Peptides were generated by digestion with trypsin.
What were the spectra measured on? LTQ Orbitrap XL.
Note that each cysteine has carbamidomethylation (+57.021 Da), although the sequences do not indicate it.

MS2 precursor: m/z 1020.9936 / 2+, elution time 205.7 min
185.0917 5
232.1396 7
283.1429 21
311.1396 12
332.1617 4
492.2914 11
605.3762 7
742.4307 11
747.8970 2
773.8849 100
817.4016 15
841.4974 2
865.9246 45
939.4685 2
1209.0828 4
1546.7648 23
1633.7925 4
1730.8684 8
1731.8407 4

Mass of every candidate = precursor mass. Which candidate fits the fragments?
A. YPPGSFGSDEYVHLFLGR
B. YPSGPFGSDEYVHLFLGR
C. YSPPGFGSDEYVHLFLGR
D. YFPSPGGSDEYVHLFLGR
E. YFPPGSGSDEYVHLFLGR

YFPSPGGSDEYVHLFLGR, labeled D. Matched fragment ions of the b and y series: 6 for A, 6 for B, 6 for C, 13 for D and 11 for E.

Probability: 0.99
Peak labels: 232.1396 = y2+ | 492.2914 = y4+ | 605.3762 = y5+ | 742.4307 = y6+ | 841.4974 = y7+ | 1546.7648 = y14+ | 773.8849 = y14++ | 1633.7925 = y15+ | 817.4016 = y15++ | 1730.8684 = y16+ | 865.9246 = y16++ | 939.4685 = y17++ | 311.1396 = b2+ | 283.1429 = a2+ | 185.0917 = internal-PS | 332.1617 = internal-FPS